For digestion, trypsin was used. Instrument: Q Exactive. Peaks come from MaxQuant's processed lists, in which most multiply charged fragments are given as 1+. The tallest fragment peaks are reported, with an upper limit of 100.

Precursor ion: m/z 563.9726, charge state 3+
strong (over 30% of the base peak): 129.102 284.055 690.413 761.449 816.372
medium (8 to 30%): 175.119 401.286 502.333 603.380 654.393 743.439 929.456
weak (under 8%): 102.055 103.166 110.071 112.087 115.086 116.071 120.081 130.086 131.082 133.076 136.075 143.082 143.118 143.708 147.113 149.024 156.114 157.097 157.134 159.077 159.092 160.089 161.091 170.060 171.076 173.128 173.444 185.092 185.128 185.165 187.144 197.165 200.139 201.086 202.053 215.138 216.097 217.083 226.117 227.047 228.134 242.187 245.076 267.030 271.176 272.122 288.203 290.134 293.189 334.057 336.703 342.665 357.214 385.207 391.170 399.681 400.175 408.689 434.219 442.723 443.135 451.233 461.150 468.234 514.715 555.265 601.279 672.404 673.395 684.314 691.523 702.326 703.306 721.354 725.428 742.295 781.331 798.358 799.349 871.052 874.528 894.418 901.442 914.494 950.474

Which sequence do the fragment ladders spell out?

At charge 3+, a precursor m/z of 563.9726 gives a neutral mass of 1688.896 Da.

y series, C-terminal end first, starting from the mass of water plus a proton (19.018):
y1 175.119: +156.101 = R
y2 288.203: +113.084 = L/I
y3 401.286: +113.083 = L/I
y4 502.333: +101.047 = T
y5 603.380: +101.047 = T
y6 690.413: +87.033 = S
y7 761.449: +71.036 = A
y8 874.528: +113.079 = L/I
End of the y ladder to MH+: 815.38 = a gap that this step does not resolve

b ions, from the N-terminus, starting at a proton (1.007):
b2 242.187: +241.180 = a gap, perhaps K + L/I
b3 357.214: +115.027 = D
b5 601.279: +244.065 = a gap, perhaps D + E
b6 702.326: +101.047 = T
b7 816.372: +114.046 = N
b8 929.456: +113.084 = L/I

Combined: <241.180>D<244.065>TNLASTTLLR. These steps give only the mass of each gap. Mass does not tell L from I, so L stands for either.

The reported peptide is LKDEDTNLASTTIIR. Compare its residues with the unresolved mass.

Gap 241.180 -> LK (241.179)
Gap 244.065 -> ED (244.070)
Peptide mass: 1688.894 Da (calculated).

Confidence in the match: 0.99
Explained peaks: y1 175.119 | y2 288.203 | y3 401.286 | y4 502.333 | y5 603.380 | y6 690.413 | y7 761.449 | y8 874.528 | b2 242.187 | b3 357.214 | b5 601.279 | b6 702.326 | b7 816.372 | b7(2+) 408.689 | b8 929.456 | y2-NH3 271.176 | y5-H2O(2+) 293.189 | y6-H2O 672.404 | y6-H2O(2+) 336.703 | y7-H2O 743.439 | b6-H2O 684.314 | b6-H2O(2+) 342.665 | b7-H2O 798.358 | b7-NH3 799.349 | b7-H2O(2+) 399.681 | b7-NH3(2+) 400.175 | AS-CO internal 131.082 | LA-CO internal 157.134 | AS internal 159.077 | LA internal 185.128 | TI-CO internal 187.144 | NL-CO internal 200.139 | TI internal 215.138 | TN internal 216.097 | DT internal 217.083 | NL internal 228.134 | DE internal 245.076 | STT-H2O internal 272.122 | STT internal 290.134 | DEDT internal 461.150 | immonium E 102.055 | immonium R-NH3 112.087